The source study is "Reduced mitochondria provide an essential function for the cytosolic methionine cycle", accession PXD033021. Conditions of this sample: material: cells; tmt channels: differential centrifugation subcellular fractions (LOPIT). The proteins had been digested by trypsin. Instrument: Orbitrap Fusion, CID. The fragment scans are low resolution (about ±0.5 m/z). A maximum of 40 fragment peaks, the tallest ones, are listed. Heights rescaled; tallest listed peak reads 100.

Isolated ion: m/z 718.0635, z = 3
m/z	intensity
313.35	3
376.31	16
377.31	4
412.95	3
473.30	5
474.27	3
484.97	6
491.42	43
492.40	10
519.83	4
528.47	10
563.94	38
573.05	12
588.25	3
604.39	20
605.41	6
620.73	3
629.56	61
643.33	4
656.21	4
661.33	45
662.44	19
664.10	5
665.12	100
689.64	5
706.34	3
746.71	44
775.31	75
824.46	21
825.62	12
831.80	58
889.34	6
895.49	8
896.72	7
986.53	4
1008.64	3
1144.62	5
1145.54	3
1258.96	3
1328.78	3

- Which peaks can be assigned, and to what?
  665.12 b11²⁺
775.31 b13²⁺
629.56 b10²⁺
831.80 b14²⁺
661.33 y4
746.71 b12²⁺
491.42 y2
563.94 b9-H2O²⁺
824.46 y5
604.39 y3
662.44 y4 iso1
376.31 y1
573.05 b9²⁺
825.62 y5 iso1
492.40 y2 iso1
528.47 b8-H2O²⁺
895.49 y6
605.41 y3 iso1
473.30 y2-H2O
1144.62 b9
643.33 y4-H2O
986.53 b7
377.31 y1 iso1
1145.54 b9 iso1
412.95 y5²⁺
1328.78 b11
588.25 b3
1008.64 y7

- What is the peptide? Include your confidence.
  [TMT6plex]-MINEPTASAIAYGLDK[TMT6plex] (confidence 0.99)

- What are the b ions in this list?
  b3, b7, b9, b10, b11, b12, b13 and b14.

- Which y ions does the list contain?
  y1, y2, y3, y4, y5, y6 and y7.

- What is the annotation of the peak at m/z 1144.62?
  At m/z 1144.62 the ion is b9, which denotes the first 9 residues (MINEPTASA), charge 1+.

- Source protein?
  Heat shock cognate 70 kDa protein (PAPYR_3570, A0ABQ8ULX2), residues 176 to 191 (other genes whose proteins hold it: 1).